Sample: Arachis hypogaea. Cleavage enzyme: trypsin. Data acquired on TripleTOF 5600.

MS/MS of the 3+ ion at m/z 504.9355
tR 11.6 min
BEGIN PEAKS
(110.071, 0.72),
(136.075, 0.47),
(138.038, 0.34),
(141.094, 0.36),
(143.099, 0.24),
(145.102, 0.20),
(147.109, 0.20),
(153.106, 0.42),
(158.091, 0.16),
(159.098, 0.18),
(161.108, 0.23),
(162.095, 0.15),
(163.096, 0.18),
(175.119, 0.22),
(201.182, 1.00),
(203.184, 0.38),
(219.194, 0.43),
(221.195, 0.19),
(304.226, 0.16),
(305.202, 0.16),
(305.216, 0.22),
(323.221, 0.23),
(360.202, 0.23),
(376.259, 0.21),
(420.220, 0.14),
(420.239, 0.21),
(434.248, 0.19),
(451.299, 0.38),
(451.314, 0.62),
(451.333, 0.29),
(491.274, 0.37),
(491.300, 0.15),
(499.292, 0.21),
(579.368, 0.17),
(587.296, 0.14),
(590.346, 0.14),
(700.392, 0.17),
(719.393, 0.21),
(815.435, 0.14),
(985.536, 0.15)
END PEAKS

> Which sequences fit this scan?
(itraq8)-DAVEIYNTQR
Conf.: 99%
Other contenders: none found

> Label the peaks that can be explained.
175.119 -> y1 | 420.239 -> b1 | 491.274 -> b2 | 590.346 -> b3 | 719.393 -> b4 | 158.091 -> y1-NH3 | 136.075 -> Y immonium

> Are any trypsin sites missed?
Zero missed sites.